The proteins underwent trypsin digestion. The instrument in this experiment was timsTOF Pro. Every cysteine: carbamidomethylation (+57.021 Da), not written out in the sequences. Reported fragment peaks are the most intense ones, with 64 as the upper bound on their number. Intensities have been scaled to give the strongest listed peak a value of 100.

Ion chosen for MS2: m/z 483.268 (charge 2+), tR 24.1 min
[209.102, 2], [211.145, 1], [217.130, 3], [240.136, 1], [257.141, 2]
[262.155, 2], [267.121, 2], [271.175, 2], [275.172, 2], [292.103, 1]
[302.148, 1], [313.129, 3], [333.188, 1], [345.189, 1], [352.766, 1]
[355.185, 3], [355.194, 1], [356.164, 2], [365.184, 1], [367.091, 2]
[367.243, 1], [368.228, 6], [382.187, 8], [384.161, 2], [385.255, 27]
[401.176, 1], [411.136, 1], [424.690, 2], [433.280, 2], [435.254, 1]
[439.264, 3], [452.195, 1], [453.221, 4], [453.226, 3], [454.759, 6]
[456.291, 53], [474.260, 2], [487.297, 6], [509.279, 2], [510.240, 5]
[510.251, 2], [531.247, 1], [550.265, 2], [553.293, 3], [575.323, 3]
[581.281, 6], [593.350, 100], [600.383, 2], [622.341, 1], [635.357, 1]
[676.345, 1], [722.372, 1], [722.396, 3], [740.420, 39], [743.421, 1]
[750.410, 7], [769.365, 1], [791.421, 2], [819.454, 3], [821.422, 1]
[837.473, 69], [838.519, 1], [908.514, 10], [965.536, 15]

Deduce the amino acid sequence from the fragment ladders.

Neutral mass 964.521 Da (precursor m/z 483.268, 2+).

Series: y; read from: C-terminus; start: water plus a proton (19.018):
y ion 385.255: +366.237 = unidentified residues
y ion 456.291: +71.036 = A
y ion 593.350: +137.059 = H
y ion 740.420: +147.070 = F
y ion 837.473: +97.053 = P
y ion 908.514: +71.041 = A
Last y ion to MH+: 57.01 = G

b series (read from the N-terminus; start 1.007, a proton):
b ion 510.251: +509.244 = unidentified residues
b ion 581.281: +71.030 = A
b ion 791.421: +210.140 = possibly L/I + P (order not shown)
End of the b ladder to MH+ - H2O: 156.10 = R

That gives GAPFHA<gap 210.140>R; these steps do not settle the rest.

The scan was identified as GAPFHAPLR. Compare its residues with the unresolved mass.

PL weighs 210.137, for the gap of 210.140.
Its calculated mass is 964.524 Da, and the precursor gives 964.521.

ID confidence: near certain, 99%
Fragment matches: 209.102: internal HA | 211.145: internal PL | 271.175: y2-17 | 367.243: y3-18 | 368.228: y3-17 | 382.187: internal PFH | 385.255: y3 | 439.264: y4-17 | 453.226: internal APFH | 454.759: y8^2 | 456.291: y4 | 474.260: precursor-18^2 | 510.251: b5 | 581.281: b6 | 593.350: y5 | 740.420: y6 | 791.421: b8 | 837.473: y7 | 908.514: y8 | 965.536: precursor